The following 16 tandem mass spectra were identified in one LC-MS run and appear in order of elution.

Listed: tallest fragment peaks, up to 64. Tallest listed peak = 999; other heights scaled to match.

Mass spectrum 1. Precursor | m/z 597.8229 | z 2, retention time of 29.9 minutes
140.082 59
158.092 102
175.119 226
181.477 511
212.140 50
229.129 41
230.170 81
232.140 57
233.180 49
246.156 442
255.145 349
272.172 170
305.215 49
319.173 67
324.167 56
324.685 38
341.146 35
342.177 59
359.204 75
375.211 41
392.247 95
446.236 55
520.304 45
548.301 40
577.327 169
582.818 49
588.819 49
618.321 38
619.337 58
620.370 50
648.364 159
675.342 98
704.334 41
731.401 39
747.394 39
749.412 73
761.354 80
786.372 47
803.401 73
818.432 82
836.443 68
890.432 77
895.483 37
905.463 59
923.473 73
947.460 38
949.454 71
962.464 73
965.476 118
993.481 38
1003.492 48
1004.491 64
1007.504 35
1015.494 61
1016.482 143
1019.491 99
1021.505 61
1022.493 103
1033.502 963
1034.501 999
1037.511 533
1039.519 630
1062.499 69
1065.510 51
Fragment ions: 175.119 y1, 272.172 y2, 359.204 y3, 446.236 y4, 618.321 y6, 675.342 y7, 803.401 y8, 392.247 b1, 520.304 b2, 577.327 b3, 648.364 b4, 749.412 b5, 836.443 b6, 923.473 b7, 158.092 y1-NH3, 255.145 y2-NH3, 342.177 y3-NH3, 786.372 y8-NH3, 731.401 b5-H2O, 818.432 b6-H2O, 905.463 b7-H2O, 620.370 a4, 895.483 a7, 588.819 p-H2O++, 305.215 intact tag
Suggested sequence: [TMTpro]-SQGATSSPR (0.99)
Modified residues: a TMTpro tag on the N-terminus | Precursor mass error: -1.1 ppm

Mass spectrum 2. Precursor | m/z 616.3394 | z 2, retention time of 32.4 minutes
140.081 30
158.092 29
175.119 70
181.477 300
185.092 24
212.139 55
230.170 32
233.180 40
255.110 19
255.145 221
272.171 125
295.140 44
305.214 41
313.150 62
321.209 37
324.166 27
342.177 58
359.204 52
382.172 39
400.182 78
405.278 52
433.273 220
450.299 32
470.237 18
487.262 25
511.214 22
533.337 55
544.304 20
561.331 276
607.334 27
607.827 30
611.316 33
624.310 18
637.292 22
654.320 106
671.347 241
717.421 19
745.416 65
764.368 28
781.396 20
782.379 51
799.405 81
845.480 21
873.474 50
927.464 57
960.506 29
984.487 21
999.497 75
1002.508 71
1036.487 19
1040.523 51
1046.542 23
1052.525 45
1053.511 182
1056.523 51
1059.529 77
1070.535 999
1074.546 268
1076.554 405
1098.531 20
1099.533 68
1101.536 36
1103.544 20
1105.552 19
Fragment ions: 175.119 y1, 272.171 y2, 359.204 y3, 487.262 y4, 671.347 y6, 799.405 y7, 433.273 b1, 561.331 b2, 745.416 b4, 873.474 b5, 960.506 b6, 158.092 y1-NH3, 255.145 y2-NH3, 342.177 y3-NH3, 470.237 y4-NH3, 654.320 y6-NH3, 781.396 y7-H2O, 782.379 y7-NH3, 544.304 b2-NH3, 1040.523 b7-NH3, 405.278 a1, 533.337 a2, 717.421 a4, 845.480 a5, 607.334 p-H2O++, 607.827 p-NH3++, 295.140 int. QPS-H2O, 313.150 int. QPS, 400.182 int. PSQS, 305.214 intact tag
Suggested sequence: [TMTpro]-QQPSQSPR (0.99)
Modified residues: a TMTpro tag on the N-terminus | Precursor mass error: +0.1 ppm

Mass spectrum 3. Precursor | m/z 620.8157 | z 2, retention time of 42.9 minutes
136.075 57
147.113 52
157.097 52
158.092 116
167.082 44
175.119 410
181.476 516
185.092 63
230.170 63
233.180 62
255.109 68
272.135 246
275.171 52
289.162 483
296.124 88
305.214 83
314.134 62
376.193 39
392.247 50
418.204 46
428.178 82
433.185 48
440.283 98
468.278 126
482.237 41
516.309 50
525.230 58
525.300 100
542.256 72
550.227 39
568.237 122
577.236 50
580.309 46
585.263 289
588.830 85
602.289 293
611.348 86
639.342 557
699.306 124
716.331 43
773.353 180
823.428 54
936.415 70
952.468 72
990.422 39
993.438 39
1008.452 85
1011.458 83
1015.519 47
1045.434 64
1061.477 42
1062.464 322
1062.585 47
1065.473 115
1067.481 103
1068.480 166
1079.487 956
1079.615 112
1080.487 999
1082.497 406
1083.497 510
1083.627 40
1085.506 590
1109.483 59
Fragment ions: 175.119 y1, 289.162 y2, 418.204 y3, 602.289 y5, 716.331 y6, 773.353 y7, 468.278 b1, 525.300 b2, 639.342 b3, 823.428 b5, 952.468 b6, 158.092 y1-NH3, 272.135 y2-NH3, 585.263 y5-NH3, 699.306 y6-NH3, 440.283 a1, 611.348 a3, 296.124 int. PSE-H2O, 314.134 int. PSE, 428.178 int. NPSE, 136.075 immonium Y, 305.214 intact tag
Suggested sequence: [TMTpro]-YGNPSENR (0.99)
Modified residues: a TMTpro tag on the N-terminus | Precursor mass error: -0.0 ppm

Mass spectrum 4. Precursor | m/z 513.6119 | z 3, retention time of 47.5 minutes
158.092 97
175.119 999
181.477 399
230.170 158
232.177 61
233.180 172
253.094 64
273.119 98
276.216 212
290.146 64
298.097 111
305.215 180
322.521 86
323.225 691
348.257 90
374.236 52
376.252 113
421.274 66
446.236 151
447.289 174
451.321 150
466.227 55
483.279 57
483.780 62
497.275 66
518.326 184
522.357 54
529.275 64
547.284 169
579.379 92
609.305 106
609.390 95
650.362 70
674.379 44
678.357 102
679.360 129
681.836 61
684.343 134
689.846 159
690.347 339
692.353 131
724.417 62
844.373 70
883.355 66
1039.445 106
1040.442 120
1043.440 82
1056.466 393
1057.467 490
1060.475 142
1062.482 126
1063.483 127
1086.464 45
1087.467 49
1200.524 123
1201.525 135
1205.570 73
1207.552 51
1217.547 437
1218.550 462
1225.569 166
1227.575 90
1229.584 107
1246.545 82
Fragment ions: 451.321 y1, 522.357 y2, 609.390 y3, 724.417 y4, 376.252 b1, 447.289 b2, 518.326 b3, 678.357 b4, 348.257 a1, 650.362 a4, 305.215 intact tag
Suggested sequence: [TMTpro]-AAAC[Carbamidomethyl]HDSAK[TMTpro] (0.90)
Modified residues: a TMTpro tag on the N-terminus, carbamidomethylation on C4 and a TMTpro tag on K9 | Precursor mass error: -1.9 ppm

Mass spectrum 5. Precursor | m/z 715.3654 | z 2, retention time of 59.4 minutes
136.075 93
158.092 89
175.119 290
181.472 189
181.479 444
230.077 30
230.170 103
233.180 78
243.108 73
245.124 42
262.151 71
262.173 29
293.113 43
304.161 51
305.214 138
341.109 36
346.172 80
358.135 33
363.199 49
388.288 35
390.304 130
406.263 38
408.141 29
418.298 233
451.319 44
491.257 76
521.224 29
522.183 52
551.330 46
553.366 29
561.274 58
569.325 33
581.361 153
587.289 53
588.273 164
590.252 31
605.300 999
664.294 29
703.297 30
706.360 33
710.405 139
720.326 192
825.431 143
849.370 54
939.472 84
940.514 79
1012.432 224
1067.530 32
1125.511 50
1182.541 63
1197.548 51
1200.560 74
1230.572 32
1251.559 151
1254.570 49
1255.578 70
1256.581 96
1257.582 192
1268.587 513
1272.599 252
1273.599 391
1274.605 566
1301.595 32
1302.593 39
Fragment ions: 175.119 y1, 262.151 y2, 363.199 y3, 491.257 y4, 605.300 y5, 720.326 y6, 849.370 y7, 1012.432 y8, 418.298 b1, 581.361 b2, 710.405 b3, 825.431 b4, 939.472 b5, 1067.530 b6, 158.092 y1-NH3, 245.124 y2-NH3, 346.172 y3-NH3, 587.289 y5-H2O, 588.273 y5-NH3, 703.297 y6-NH3, 390.304 a1, 553.366 a2, 706.360 p-H2O++, 230.077 int. DN, 243.108 int. NQ, 293.113 int. YE, 358.135 int. DNQ, 408.141 int. YED, 522.183 int. YEDN, 136.075 immonium Y, 305.214 intact tag
Suggested sequence: [TMTpro]-LYEDNQTSR (0.99)
Modified residues: a TMTpro tag on the N-terminus | Precursor mass error: -0.5 ppm

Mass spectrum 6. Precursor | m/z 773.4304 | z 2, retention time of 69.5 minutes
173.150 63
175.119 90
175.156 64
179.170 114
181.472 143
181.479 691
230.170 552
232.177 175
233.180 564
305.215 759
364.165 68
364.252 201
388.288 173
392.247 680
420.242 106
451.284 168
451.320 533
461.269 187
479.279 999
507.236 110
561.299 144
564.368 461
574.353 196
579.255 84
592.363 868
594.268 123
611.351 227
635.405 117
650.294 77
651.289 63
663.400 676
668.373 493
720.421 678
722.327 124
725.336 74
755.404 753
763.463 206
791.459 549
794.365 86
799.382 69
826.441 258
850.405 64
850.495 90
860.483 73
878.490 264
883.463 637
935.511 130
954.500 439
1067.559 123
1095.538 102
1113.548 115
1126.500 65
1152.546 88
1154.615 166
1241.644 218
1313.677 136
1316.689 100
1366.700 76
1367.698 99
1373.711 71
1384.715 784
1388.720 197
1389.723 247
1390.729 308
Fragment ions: 451.320 y1, 611.351 y2, 668.373 y3, 755.404 y4, 826.441 y5, 883.463 y6, 954.500 y7, 1154.615 y9, 392.247 b1, 479.279 b2, 592.363 b3, 663.400 b4, 720.421 b5, 791.459 b6, 878.490 b7, 935.511 b8, 1095.538 b9, 461.269 b2-H2O, 574.353 b3-H2O, 860.483 b7-H2O, 364.252 a1, 451.284 a2, 564.368 a3, 635.405 a4, 763.463 a6, 850.495 a7, 305.215 intact tag
Suggested sequence: [TMTpro]-SSLAGASGC[Carbamidomethyl]K[TMTpro] (0.99)
Modified residues: a TMTpro tag on the N-terminus, carbamidomethylation on C9 and a TMTpro tag on K10 | Precursor mass error: -1.0 ppm

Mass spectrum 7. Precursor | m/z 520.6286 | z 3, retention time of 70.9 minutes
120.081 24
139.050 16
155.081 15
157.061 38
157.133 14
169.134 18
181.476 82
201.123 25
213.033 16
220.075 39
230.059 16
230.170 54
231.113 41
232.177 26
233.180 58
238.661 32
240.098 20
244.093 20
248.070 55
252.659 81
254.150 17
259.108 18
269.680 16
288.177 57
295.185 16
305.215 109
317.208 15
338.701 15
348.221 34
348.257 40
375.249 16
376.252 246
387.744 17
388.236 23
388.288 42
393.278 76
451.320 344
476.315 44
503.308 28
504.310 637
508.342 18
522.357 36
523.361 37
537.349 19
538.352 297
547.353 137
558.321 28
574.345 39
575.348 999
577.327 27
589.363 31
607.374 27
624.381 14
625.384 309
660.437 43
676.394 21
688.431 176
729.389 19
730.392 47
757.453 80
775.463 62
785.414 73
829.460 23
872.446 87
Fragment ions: 451.320 y1, 538.352 y2, 269.680 y2++, 625.384 y3, 785.414 y4, 872.446 y5, 376.252 b1, 504.310 b2, 575.348 b3, 688.431 b4, 775.463 b5, 607.374 y3-H2O, 558.321 b3-NH3, 757.453 b5-H2O, 348.257 a1, 476.315 a2, 547.353 a3, 660.437 a4, 201.123 int. LS, 220.075 int. SC[Carbamidomethyl]-CO, 230.059 int. SC[Carbamidomethyl]-H2O, 248.070 int. SC[Carbamidomethyl], 305.215 intact tag
Suggested sequence: [TMTpro]-AQALSC[Carbamidomethyl]SSK[TMTpro] (0.99)
Modified residues: a TMTpro tag on the N-terminus, carbamidomethylation on C6 and a TMTpro tag on K9 | Precursor mass error: +0.4 ppm

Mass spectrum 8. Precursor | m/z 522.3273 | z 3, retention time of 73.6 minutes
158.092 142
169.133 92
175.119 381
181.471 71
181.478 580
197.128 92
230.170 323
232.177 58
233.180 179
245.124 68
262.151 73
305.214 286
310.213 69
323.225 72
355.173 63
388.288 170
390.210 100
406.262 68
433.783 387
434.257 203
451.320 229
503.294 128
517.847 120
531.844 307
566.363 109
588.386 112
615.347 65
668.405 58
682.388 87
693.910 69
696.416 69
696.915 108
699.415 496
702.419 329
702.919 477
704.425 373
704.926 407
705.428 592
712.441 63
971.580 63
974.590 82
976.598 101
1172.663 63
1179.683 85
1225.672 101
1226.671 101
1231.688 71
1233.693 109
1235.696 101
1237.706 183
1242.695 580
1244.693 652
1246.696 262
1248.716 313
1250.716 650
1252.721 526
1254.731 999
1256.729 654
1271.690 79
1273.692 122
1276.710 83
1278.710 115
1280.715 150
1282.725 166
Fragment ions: 175.119 y1, 262.151 y2, 390.210 y3, 503.294 y4, 699.415 y6, 566.363 y7++, 434.257 b1, 433.783 b2++, 531.844 b4++, 588.386 b5++, 158.092 y1-NH3, 245.124 y2-NH3, 682.388 y6-NH3, 406.262 a1, 305.214 intact tag
Suggested sequence: [TMTpro]-EK[TMTpro]PVLQSR (0.99)
Modified residues: a TMTpro tag on the N-terminus and a TMTpro tag on K2 | Precursor mass error: +0.4 ppm

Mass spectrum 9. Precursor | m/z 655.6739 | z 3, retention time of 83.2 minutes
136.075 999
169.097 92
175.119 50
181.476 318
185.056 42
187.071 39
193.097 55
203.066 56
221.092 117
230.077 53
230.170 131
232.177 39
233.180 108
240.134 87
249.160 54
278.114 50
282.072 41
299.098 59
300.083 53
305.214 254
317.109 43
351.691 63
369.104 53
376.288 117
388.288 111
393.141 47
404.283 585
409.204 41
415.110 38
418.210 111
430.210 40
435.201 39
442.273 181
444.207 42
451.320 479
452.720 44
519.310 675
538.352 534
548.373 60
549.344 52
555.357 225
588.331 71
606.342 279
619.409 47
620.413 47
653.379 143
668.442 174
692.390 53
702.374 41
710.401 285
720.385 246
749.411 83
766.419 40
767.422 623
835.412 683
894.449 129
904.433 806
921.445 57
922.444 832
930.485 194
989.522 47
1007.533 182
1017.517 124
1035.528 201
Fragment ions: 451.320 y1, 538.352 y2, 653.379 y3, 710.401 y4, 767.422 y5, 930.485 y6, 404.283 b1, 519.310 b2, 606.342 b3, 720.385 b4, 835.412 b5, 922.444 b6, 1035.528 b7, 692.390 y4-H2O, 749.411 y5-H2O, 588.331 b3-H2O, 702.374 b4-H2O, 904.433 b6-H2O, 1017.517 b7-H2O, 376.288 a1, 894.449 a6, 1007.533 a7, 185.056 int. DS-H2O, 193.097 int. YG-CO, 203.066 int. DS, 221.092 int. YG, 230.077 int. ND, 278.114 int. YGG, 299.098 int. DSN-H2O, 317.109 int. DSN, 393.141 int. YGGD, 136.075 immonium Y, 305.214 intact tag
Suggested sequence: [TMTpro]-VDSNDSLYGGDSK[TMTpro] (0.99)
Modified residues: a TMTpro tag on the N-terminus and a TMTpro tag on K13 | Precursor mass error: +0.8 ppm

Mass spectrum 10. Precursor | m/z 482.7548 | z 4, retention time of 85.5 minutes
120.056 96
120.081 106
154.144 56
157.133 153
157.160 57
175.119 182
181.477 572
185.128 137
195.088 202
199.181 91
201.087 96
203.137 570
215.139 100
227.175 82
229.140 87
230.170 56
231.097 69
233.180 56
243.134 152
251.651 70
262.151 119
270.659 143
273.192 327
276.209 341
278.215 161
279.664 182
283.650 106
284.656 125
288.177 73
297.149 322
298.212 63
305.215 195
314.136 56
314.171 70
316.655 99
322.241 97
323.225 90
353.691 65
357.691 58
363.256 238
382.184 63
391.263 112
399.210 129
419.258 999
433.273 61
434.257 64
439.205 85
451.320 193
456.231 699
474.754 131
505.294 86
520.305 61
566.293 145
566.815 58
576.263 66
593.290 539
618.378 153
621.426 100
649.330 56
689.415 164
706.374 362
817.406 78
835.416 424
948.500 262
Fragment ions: 175.119 y1, 262.151 y2, 399.210 y3, 456.231 y4, 593.290 y5, 297.149 y5++, 706.374 y6, 353.691 y6++, 835.416 y7, 948.500 y8, 474.754 y8++, 566.815 y10++, 419.258 b1, 566.293 b2, 382.184 y3-NH3, 439.205 y4-NH3, 576.263 y5-NH3, 817.406 y7-H2O, 649.330 b3-H2O, 391.263 a1, 157.133 int. AL-CO, 185.128 int. AL, 195.088 int. HG, 199.181 int. LL-CO, 201.087 int. EA, 215.139 int. LE-CO, 227.175 int. LL, 231.097 int. TE, 243.134 int. LE, 298.212 int. ALL, 314.171 int. EAL, 305.215 intact tag
Suggested sequence: [TMTpro]-NM[Oxidation]TEALLELHGHSR (0.99)
Modified residues: a TMTpro tag on the N-terminus and oxidation on M2 | Precursor mass error: -0.3 ppm

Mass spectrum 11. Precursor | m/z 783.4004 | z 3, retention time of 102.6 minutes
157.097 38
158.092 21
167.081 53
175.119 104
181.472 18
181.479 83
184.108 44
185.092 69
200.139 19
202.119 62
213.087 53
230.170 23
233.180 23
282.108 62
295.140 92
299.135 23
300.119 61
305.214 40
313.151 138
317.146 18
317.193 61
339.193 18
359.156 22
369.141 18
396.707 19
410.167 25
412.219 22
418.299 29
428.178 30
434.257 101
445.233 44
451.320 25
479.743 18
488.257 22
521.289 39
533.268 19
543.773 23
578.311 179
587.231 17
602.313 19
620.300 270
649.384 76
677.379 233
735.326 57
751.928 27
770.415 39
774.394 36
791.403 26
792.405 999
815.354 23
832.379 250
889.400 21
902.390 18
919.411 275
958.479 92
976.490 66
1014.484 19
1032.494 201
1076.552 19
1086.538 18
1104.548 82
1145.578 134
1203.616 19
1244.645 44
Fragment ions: 175.119 y1, 317.193 y3, 533.268 y5, 620.300 y6, 735.326 y7, 832.379 y8, 919.411 y9, 1032.494 y10, 1145.578 y11, 1244.645 y12, 434.257 b1, 521.289 b2, 578.311 b3, 677.379 b4, 792.405 b5, 976.490 b7, 1104.548 b8, 1203.616 b9, 158.092 y1-NH3, 815.354 y8-NH3, 902.390 y9-NH3, 1014.484 y10-H2O, 774.394 b5-H2O, 958.479 b7-H2O, 1086.538 b8-H2O, 649.384 a4, 1076.552 a8, 157.097 int. GV, 167.081 int. PS-H2O, 185.092 int. PS, 213.087 int. DP, 282.108 int. DPS-H2O, 295.140 int. PSQ-H2O, 300.119 int. DPS, 313.151 int. PSQ, 359.156 int. SGVD, 412.219 int. PSQV, 428.178 int. DPSQ, 587.231 int. PDSSEA, 305.214 intact tag
Suggested sequence: [TMTpro]-ESGVDPSQVLLSPDSSEAAR (0.99)
Modified residues: a TMTpro tag on the N-terminus | Precursor mass error: -1.5 ppm

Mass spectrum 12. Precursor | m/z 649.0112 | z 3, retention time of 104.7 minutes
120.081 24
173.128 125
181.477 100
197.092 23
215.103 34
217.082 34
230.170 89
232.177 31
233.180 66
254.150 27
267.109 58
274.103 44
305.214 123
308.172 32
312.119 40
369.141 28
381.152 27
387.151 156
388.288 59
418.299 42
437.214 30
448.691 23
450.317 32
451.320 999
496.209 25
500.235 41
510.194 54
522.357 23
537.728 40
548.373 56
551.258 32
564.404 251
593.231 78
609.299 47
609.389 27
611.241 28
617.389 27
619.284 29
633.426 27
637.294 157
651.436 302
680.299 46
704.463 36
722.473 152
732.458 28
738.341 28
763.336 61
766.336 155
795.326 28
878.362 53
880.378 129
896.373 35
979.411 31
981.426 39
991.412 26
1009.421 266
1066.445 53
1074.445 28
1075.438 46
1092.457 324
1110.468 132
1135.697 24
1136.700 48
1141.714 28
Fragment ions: 451.320 y1, 564.404 y2, 651.436 y3, 722.473 y4, 215.103 b2, 387.151 b4, 500.235 b5, 637.294 b6, 766.336 b7, 880.378 b8, 1009.421 b9, 1110.468 b10, 633.426 y3-H2O, 704.463 y4-H2O, 197.092 b2-H2O, 312.119 b3-H2O, 369.141 b4-H2O, 619.284 b6-H2O, 991.412 b9-H2O, 496.209 b9-H2O++, 1092.457 b10-H2O, 609.299 a6, 738.341 a7, 981.426 a9, 217.082 int. TD, 267.109 int. HE, 274.103 int. TDG, 308.172 int. GLH, 381.152 int. HEN, 437.214 int. GLHE, 510.194 int. HENE, 305.214 intact tag
Suggested sequence: [Acetyl]-ATDGLHENETLASLK[TMTpro] (0.99)
Modified residues: acetylation on the N-terminus and a TMTpro tag on K15 | Precursor mass error: -0.4 ppm

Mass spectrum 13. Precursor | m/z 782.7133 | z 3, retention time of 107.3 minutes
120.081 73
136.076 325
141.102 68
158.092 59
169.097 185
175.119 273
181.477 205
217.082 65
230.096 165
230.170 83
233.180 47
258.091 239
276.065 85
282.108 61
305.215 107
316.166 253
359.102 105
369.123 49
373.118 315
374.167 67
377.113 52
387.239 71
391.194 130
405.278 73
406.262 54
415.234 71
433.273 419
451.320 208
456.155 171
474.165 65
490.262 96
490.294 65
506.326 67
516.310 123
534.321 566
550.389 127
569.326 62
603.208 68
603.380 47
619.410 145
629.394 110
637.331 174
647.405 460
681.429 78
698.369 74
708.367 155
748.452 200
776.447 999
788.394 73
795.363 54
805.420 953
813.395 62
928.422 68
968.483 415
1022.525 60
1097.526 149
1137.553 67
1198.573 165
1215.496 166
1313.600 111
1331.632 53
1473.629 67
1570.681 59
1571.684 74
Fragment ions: 175.119 y1, 391.194 y3, 490.262 y4, 637.331 y5, 708.367 y6, 805.420 y7, 968.483 y8, 1097.526 y9, 1198.573 y10, 1313.600 y11, 1473.629 y12, 1570.681 y13, 433.273 b1, 534.321 b2, 647.405 b3, 776.447 b4, 158.092 y1-NH3, 374.167 y3-NH3, 788.394 y7-NH3, 516.310 b2-H2O, 629.394 b3-H2O, 405.278 a1, 506.326 a2, 619.410 a3, 748.452 a4, 141.102 int. PA-CO, 169.097 int. PA, 217.082 int. DT, 230.096 int. PC[Carbamidomethyl]-CO, 258.091 int. PC[Carbamidomethyl], 276.065 int. C[Carbamidomethyl]D, 316.166 int. PAF, 359.102 int. C[Carbamidomethyl]DT-H2O, 373.118 int. PC[Carbamidomethyl]D, 377.113 int. C[Carbamidomethyl]DT, 415.234 int. PAFV, 474.165 int. PC[Carbamidomethyl]DT, 603.208 int. PC[Carbamidomethyl]DTE, 120.081 immonium F, 136.076 immonium Y, 305.215 intact tag, 1571.684 y13 M+1
Suggested sequence: [TMTpro]-QTLEPC[Carbamidomethyl]DTEYPAFVSER (0.99)
Modified residues: a TMTpro tag on the N-terminus and carbamidomethylation on C6 | Precursor mass error: +0.4 ppm

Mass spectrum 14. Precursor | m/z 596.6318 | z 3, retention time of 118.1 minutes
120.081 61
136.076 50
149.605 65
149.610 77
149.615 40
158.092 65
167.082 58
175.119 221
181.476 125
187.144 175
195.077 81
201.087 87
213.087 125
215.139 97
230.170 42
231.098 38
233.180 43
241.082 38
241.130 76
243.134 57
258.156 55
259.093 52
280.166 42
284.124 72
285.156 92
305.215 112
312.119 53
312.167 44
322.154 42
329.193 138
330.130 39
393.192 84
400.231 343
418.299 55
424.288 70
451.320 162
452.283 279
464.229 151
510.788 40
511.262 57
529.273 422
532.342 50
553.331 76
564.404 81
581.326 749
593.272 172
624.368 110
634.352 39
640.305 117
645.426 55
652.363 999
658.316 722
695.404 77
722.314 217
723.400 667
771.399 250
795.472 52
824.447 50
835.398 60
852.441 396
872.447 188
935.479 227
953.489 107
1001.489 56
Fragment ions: 175.119 y1, 322.154 y2, 393.192 y3, 464.229 y4, 593.272 y5, 722.314 y6, 835.398 y7, 452.283 b1, 581.326 b2, 652.363 b3, 723.400 b4, 852.441 b5, 953.489 b6, 158.092 y1-NH3, 258.156 y2-CH4SO, 329.193 y3-CH4SO, 400.231 y4-CH4SO, 529.273 y5-CH4SO, 658.316 y6-CH4SO, 771.399 y7-CH4SO, 872.447 y8-CH4SO, 1001.489 y9-CH4SO, 634.352 b3-H2O, 935.479 b6-H2O, 424.288 a1, 553.331 a2, 624.368 a3, 695.404 a4, 824.447 a5, 187.144 int. TL-CO, 201.087 int. EA, 213.087 int. ET-H2O, 215.139 int. TL, 231.098 int. ET, 241.082 int. EE-H2O, 243.134 int. LE, 259.093 int. EE, 312.119 int. EEA-H2O, 330.130 int. EEA, 120.081 immonium F, 305.215 intact tag
Suggested sequence: [TMTpro]-FEAAETLEEAAM[Oxidation]R (0.99)
Modified residues: a TMTpro tag on the N-terminus and oxidation on M12 | Precursor mass error: +0.2 ppm

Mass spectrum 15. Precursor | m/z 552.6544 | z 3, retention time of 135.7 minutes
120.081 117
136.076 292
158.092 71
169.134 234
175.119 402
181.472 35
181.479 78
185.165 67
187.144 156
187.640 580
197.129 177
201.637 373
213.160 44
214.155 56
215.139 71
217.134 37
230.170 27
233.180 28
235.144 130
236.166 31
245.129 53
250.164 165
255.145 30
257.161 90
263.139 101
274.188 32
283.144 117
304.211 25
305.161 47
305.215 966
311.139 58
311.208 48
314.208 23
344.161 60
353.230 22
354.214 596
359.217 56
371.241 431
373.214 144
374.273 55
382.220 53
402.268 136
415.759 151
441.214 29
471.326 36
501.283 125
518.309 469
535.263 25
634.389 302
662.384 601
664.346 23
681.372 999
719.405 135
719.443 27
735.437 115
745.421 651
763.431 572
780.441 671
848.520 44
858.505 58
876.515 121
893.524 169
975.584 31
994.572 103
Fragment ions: 175.119 y1, 274.188 y2, 371.241 y3, 518.309 y4, 681.372 y5, 780.441 y6, 893.524 y7, 994.572 y8, 402.268 b1, 662.384 b3, 763.431 b4, 876.515 b5, 975.584 b6, 158.092 y1-NH3, 257.161 y2-NH3, 353.230 y3-H2O, 354.214 y3-NH3, 501.283 y4-NH3, 664.346 y5-NH3, 745.421 b4-H2O, 858.505 b5-H2O, 374.273 a1, 471.326 a2, 634.389 a3, 735.437 a4, 848.520 a5, 169.134 int. PV-CO, 185.165 int. IV-CO, 187.144 int. TI-CO, 197.129 int. PV, 213.160 int. IV, 215.139 int. TI, 217.134 int. FP-CO, 235.144 int. VY-CO, 245.129 int. FP, 263.139 int. VY, 283.144 int. YF-CO, 311.139 int. YF, 314.208 int. TIV, 120.081 immonium F, 136.076 immonium Y, 305.215 intact tag
Suggested sequence: [TMTpro]-PPYTIVYFPVR (0.99)
Modified residues: a TMTpro tag on the N-terminus | Precursor mass error: +0.4 ppm

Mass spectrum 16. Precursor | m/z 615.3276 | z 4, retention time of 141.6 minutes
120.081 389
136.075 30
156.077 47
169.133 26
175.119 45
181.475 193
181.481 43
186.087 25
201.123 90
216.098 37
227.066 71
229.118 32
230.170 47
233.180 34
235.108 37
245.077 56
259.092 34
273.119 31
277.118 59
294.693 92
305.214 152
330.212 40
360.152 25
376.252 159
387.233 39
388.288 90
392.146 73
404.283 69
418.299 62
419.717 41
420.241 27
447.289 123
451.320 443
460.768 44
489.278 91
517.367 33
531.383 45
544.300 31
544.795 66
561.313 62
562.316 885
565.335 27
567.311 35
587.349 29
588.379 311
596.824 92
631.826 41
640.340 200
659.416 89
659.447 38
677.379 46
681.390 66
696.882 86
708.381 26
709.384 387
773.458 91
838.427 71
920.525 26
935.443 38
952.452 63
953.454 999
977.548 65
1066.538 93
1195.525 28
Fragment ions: 451.320 y1, 588.379 y2, 294.693 y2++, 659.416 y3, 330.212 y3++, 773.458 y4, 387.233 y4++, 920.525 y5, 460.768 y5++, 977.548 y6, 489.278 y6++, 596.824 y8++, 640.340 y9++, 696.882 y10++, 376.252 b1, 447.289 b2, 562.316 b3, 709.384 b4, 838.427 b5, 953.454 b6, 1066.538 b7, 544.795 y7-NH3++, 631.826 y9-NH3++, 544.300 b3-H2O, 935.443 b6-H2O, 681.390 a4, 186.087 int. QG, 201.123 int. LS, 216.098 int. SQ, 227.066 int. ED-H2O, 229.118 int. DL, 245.077 int. ED, 273.119 int. SQG, 277.118 int. FE, 360.152 int. SSQG, 392.146 int. DFE, 120.081 immonium F, 305.214 intact tag
Suggested sequence: [TMTpro]-AADFEDLLSSQGFNAHK[TMTpro] (0.99)
Modified residues: a TMTpro tag on the N-terminus and a TMTpro tag on K17 | Precursor mass error: +1.1 ppm

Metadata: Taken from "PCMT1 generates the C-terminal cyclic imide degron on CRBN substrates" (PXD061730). Species listed for the study: Homo sapiens and Mus musculus. Experimental condition: run type: fraction series; material: hippocampus; tmt channels: wild type and Crbn knockout mice (4 each); fraction: 14. Proteolysis: trypsin. Spectra were recorded on Orbitrap Eclipse using HCD fragmentation.